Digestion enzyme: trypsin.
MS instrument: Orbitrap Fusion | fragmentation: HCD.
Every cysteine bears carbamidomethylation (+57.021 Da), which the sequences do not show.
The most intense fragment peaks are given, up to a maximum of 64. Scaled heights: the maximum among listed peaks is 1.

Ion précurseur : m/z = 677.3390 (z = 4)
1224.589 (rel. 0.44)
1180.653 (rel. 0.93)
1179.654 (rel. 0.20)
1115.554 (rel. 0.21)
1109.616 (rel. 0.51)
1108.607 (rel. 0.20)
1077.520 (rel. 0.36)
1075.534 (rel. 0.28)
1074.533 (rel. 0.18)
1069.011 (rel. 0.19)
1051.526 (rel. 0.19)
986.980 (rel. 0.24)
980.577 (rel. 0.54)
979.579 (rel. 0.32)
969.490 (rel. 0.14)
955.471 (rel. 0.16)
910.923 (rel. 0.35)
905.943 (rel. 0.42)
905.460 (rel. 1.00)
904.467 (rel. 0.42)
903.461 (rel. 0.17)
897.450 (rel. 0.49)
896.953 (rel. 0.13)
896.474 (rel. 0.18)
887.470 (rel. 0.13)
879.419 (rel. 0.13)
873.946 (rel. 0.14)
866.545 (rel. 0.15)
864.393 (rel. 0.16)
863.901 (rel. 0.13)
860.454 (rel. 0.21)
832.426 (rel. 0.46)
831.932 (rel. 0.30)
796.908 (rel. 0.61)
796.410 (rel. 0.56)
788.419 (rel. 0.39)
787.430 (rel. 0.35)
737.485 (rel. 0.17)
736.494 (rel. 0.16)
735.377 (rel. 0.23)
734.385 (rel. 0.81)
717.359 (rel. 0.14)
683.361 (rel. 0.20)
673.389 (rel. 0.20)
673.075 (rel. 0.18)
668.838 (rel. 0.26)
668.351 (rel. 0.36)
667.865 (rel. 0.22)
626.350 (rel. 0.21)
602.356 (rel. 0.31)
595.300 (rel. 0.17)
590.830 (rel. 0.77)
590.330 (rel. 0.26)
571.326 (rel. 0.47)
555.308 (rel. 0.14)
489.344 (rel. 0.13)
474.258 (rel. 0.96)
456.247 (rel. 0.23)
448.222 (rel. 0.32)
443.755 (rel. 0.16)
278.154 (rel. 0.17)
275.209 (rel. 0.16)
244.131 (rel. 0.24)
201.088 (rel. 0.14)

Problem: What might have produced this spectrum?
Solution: KNGGTLYYM[+15.9949]APEHLNDVNAKPTEK
How sure: 0.99

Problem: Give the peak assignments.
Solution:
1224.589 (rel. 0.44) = none
1180.653 (rel. 0.93) = none
1179.654 (rel. 0.20) = none
1115.554 (rel. 0.21) = none
1109.616 (rel. 0.51) = none
1108.607 (rel. 0.20) = none
1077.520 (rel. 0.36) = none
1075.534 (rel. 0.28) = none
1074.533 (rel. 0.18) = none
1069.011 (rel. 0.19) = none
1051.526 (rel. 0.19) = b10-CH4SO
986.980 (rel. 0.24) = y17++
980.577 (rel. 0.54) = none
979.579 (rel. 0.32) = none
969.490 (rel. 0.14) = none
955.471 (rel. 0.16) = none
910.923 (rel. 0.35) = b16++
905.943 (rel. 0.42) = none
905.460 (rel. 1.00) = y16++
904.467 (rel. 0.42) = none
903.461 (rel. 0.17) = none
897.450 (rel. 0.49) = b8
896.953 (rel. 0.13) = none
896.474 (rel. 0.18) = none
887.470 (rel. 0.13) = none
879.419 (rel. 0.13) = none
873.946 (rel. 0.14) = none
866.545 (rel. 0.15) = none
864.393 (rel. 0.16) = none
863.901 (rel. 0.13) = none
860.454 (rel. 0.21) = none
832.426 (rel. 0.46) = none
831.932 (rel. 0.30) = y15++
796.908 (rel. 0.61) = y14++ isotope
796.410 (rel. 0.56) = y14++
788.419 (rel. 0.39) = none
787.430 (rel. 0.35) = y7
737.485 (rel. 0.17) = none
736.494 (rel. 0.16) = none
735.377 (rel. 0.23) = none
734.385 (rel. 0.81) = b7
717.359 (rel. 0.14) = b7-NH3
683.361 (rel. 0.20) = y12++
673.389 (rel. 0.20) = y6
673.075 (rel. 0.18) = p-NH3++++
668.838 (rel. 0.26) = none
668.351 (rel. 0.36) = none
667.865 (rel. 0.22) = none
626.350 (rel. 0.21) = none
602.356 (rel. 0.31) = y5
595.300 (rel. 0.17) = none
590.830 (rel. 0.77) = none
590.330 (rel. 0.26) = none
571.326 (rel. 0.47) = b6
555.308 (rel. 0.14) = none
489.344 (rel. 0.13) = none
474.258 (rel. 0.96) = y4
456.247 (rel. 0.23) = y4-H2O
448.222 (rel. 0.32) = none
443.755 (rel. 0.16) = y8++
278.154 (rel. 0.17) = none
275.209 (rel. 0.16) = none
244.131 (rel. 0.24) = none
201.088 (rel. 0.14) = none

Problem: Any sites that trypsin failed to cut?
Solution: 1 left uncut: after K1.